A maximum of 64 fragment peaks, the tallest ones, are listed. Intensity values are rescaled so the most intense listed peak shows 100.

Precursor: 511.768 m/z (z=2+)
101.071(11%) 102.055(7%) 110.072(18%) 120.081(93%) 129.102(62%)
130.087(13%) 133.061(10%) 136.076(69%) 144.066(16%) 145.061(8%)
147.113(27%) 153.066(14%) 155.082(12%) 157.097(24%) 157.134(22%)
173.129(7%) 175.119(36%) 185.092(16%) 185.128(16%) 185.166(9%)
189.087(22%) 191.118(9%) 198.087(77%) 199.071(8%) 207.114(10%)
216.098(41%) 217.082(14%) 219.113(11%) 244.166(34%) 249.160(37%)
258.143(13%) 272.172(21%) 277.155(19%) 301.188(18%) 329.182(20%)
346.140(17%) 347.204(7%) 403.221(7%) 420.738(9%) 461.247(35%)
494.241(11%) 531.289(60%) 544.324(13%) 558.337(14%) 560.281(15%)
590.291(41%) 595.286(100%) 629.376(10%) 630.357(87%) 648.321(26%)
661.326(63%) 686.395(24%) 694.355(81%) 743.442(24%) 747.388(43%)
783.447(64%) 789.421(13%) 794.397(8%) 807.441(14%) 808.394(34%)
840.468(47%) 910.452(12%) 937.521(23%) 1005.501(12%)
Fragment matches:
ion	m/z
y5+	595.29
y6-CH4SO+	630.36
y6+	694.36
b3-H2O+	198.09
y5-CH4SO+	531.29
b3+	216.10
y1+	175.12
y7-CH4SO+	743.44
b4+	329.18
a4+	301.19
y7+	807.44
y4+	494.24
b2+	145.06
y3+	347.20
First choice: GSALVTM(+15.99)ATR
P(correct): 99%
PTMs: oxidation on M7
Protein: RNA-binding protein, putative (Tb09.211.4540, Q38D54)
Residues: 72-81
Species: Trypanosoma brucei
Observed mass: 1021.521 Da

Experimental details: The sample was taken from Trypanosoma brucei. Experimental condition: material: cells; time: bloodstream form. Digestion of the proteins employed trypsin. The spectra were recorded on Q Exactive. Charge deconvolution was applied to those fragments whose charge was readable.